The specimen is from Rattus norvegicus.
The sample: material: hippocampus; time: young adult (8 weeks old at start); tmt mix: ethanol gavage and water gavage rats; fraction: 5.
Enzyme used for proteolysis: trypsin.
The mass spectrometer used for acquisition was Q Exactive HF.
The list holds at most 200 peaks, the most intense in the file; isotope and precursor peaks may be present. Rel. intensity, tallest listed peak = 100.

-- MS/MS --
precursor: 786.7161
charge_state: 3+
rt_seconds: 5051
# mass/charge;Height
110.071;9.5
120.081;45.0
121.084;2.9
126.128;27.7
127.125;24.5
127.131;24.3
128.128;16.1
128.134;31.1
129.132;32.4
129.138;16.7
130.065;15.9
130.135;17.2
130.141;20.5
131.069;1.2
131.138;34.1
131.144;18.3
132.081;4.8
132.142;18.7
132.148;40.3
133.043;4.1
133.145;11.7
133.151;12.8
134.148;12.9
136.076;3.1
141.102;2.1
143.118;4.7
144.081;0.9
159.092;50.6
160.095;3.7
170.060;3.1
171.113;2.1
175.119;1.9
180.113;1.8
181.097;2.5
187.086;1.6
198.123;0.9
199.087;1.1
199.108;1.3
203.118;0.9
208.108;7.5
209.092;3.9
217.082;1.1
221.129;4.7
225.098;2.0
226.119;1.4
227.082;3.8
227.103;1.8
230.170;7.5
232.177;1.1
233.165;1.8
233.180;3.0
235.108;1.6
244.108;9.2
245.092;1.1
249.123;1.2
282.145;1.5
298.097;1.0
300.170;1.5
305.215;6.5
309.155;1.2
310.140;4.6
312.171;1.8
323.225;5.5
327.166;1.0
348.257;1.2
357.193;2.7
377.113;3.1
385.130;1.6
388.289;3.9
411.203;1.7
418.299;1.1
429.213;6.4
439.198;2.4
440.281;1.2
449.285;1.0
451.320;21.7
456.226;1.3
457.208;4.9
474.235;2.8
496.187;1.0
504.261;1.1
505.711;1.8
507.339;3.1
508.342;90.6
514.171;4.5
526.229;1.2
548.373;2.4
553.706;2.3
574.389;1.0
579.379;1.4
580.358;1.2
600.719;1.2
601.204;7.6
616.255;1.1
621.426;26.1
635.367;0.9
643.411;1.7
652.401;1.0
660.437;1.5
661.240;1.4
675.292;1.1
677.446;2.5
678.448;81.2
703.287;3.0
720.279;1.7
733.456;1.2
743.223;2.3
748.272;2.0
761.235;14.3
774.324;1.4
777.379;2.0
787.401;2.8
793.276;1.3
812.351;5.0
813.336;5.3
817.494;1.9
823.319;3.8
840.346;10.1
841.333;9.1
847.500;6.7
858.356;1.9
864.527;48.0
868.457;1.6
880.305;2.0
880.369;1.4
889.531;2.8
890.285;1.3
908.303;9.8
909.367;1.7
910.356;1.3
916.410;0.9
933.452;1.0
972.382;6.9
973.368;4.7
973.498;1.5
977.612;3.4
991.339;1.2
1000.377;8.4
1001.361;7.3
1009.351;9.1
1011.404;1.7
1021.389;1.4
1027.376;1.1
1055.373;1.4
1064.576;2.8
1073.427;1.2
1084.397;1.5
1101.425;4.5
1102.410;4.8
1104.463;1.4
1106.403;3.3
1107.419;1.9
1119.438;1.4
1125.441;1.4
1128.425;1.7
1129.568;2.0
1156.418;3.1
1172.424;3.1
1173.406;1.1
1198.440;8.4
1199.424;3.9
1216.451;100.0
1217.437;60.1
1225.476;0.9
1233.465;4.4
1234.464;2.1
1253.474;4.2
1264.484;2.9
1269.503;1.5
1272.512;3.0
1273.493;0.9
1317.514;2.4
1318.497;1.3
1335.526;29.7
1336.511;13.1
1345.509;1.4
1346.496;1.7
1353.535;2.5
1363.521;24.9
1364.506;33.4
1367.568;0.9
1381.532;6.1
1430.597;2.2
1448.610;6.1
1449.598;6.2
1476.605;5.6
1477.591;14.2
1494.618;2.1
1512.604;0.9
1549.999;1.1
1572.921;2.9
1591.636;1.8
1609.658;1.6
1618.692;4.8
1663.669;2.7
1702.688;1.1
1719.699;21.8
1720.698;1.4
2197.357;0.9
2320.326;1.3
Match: QPTFC(cam)SHC(cam)TDFIWGIGK(tmtpro), 0.99
PTMs: carbamidomethylation on C5, carbamidomethylation on C8 and a TMTpro tag on K17
Formula: C100[13C]7H157N25[15N]2O29S2
Calculated mass: 2357.1257 Da
Mass error: +0.3 ppm
Matched intensity: 77%
Backbone bonds with an ion: 11 of 16
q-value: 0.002
Observed mass: 2357.126 Da
Stretches of unproven order: Q1-P2, C5-H7, C8-T9, D10-F11
Fragment ions: 110.071 (Imm-H), 120.081 (Imm-F), 121.084 (Imm-F M+1), 126.128 (reporter ion), 127.125 (reporter ion), 127.131 (reporter ion), 128.128 (reporter ion), 128.134 (reporter ion), 129.132 (reporter ion), 129.138 (reporter ion), 130.135 (reporter ion), 130.141 (reporter ion), 131.138 (reporter ion), 131.144 (reporter ion), 132.142 (reporter ion), 132.148 (reporter ion), 133.043 (Imm-C(cam)), 133.145 (reporter ion), 133.151 (reporter ion), 134.148 (reporter ion), 143.118 (internal GI-CO), 159.092 (Imm-W), 160.095 (Imm-W M+1), 171.113 (internal GI), 181.097 (internal PT-H2O), 198.123 (a2), 199.108 (internal PT), 208.108 (b2-H2O), 209.092 (b2-NH3), 217.082 (internal TD), 221.129 (internal TF-CO), 225.098 (internal SH), 226.119 (b2), 244.108 (internal WG), 249.123 (internal TF), 298.097 (internal HC(cam)), 300.170 (internal IW), 305.215 (intact tag), 309.155 (b3-H2O), 310.140 (b3-NH3), 327.166 (b3), 357.193 (internal IWG), 377.113 (internal C(cam)TD), 385.130 (internal C(cam)SH), 451.320 (y1), 456.226 (b4-H2O), 457.208 (b4-NH3), 474.235 (b4), 496.187 (internal TFC(cam)S), 504.261 (internal FIWG), 508.342 (y2), 514.171 (internal HC(cam)TD), 616.255 (b5-H2O), 621.426 (y3), 660.437 (y4-H2O), 678.448 (y4), 703.287 (b6-H2O), 840.346 (b7-H2O), 841.333 (b7-NH3), 847.500 (y5-NH3), 858.356 (b7), 864.527 (y5), 977.612 (y6), 1000.377 (b8-H2O), 1001.361 (b8-NH3), 1101.425 (b9-H2O), 1102.410 (b9-NH3), 1119.438 (b9), 1216.451 (b10-H2O), 1217.437 (b10-NH3), 1353.535 (a11), 1363.521 (b11-H2O), 1364.506 (b11-NH3), 1381.532 (b11), 1476.605 (b12-H2O), 1477.591 (b12-NH3), 1494.618 (b12), 1663.669 (b13-NH3), 1719.699 (b14-H2O), 1720.698 (b14-H2O M+1)